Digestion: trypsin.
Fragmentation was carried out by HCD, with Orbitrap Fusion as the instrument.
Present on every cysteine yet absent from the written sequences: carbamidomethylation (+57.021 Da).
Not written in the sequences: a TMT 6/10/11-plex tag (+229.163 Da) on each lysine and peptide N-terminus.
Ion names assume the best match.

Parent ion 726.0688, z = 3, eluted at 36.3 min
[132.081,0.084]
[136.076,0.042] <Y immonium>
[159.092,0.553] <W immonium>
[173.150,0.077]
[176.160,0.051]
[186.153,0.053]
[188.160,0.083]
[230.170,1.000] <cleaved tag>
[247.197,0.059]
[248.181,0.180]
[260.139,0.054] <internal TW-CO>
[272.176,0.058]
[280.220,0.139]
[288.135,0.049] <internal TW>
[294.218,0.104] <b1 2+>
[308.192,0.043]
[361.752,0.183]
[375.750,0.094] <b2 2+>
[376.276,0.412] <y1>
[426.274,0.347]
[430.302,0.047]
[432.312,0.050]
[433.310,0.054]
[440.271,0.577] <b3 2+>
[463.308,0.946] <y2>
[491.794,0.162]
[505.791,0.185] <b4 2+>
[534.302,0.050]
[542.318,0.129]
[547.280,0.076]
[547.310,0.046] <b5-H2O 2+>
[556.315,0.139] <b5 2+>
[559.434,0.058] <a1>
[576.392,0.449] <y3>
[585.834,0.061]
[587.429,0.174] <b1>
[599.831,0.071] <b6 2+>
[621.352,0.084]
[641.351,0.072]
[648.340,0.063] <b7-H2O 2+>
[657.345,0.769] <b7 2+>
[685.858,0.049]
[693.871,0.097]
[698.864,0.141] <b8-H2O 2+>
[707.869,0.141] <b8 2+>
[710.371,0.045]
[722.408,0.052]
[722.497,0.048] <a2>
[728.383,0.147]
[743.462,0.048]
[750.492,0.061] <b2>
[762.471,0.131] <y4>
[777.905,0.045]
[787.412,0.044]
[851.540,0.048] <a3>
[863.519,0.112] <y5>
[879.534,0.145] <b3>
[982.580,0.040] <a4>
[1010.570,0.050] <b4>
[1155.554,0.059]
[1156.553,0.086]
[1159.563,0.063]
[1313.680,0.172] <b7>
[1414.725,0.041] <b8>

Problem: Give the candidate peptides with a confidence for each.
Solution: KYEMTSDTWISK, very high, 99%

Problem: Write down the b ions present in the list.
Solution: b1, b2, b3, b4, b5, b6, b7 and b8.

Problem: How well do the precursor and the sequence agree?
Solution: The error is -0.4 ppm, given a calculated m/z of 726.0691.

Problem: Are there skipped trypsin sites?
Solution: Missed after K1; count 1.

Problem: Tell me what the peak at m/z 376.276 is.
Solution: You are looking at y1 at m/z 376.276, which corresponds to the last residue (K), charge 1+.